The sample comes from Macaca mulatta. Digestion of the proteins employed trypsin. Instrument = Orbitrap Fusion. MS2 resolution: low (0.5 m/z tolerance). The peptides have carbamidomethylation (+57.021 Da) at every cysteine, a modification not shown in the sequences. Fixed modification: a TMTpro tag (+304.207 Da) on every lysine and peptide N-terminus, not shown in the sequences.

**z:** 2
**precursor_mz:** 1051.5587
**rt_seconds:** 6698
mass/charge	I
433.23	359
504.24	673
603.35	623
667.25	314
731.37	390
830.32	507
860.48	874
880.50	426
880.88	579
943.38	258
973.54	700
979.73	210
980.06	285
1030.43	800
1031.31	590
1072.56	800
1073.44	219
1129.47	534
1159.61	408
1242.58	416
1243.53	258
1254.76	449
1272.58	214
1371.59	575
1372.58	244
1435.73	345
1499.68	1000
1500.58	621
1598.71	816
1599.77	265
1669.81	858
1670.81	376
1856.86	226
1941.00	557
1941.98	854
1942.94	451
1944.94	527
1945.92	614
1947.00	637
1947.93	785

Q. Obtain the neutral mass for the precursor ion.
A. By the relation M = (m/z − 1.00728) × 2, M is 2101.103 Da.

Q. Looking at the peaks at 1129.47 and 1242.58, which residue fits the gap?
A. The distance between the peaks is 113.11, which fits the residue mass of leucine or isoleucine (L/I), 113.08.

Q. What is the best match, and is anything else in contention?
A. QAVQELVSLYYEEAR
ID confidence: 99%

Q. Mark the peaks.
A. b1 = 433.23; b2 or y4 = 504.24; b3 = 603.35; y5 = 667.25; b4 = 731.37; y6 = 830.32; b5 = 860.48; y7 = 943.38; b6 = 973.54; y8 = 1030.43; y8 M+1 = 1031.31; b7 = 1072.56; b7 M+1 = 1073.44; y9 = 1129.47; b8 = 1159.61; y10 = 1242.58; y10 M+1 = 1243.53; b9 = 1272.58; y11 = 1371.59; y11 M+1 = 1372.58; b10 = 1435.73; y12 = 1499.68; y12 M+1 = 1500.58; y13 = 1598.71; y13 M+1 = 1599.77; y14 = 1669.81; y14 M+1 = 1670.81; b13 = 1856.86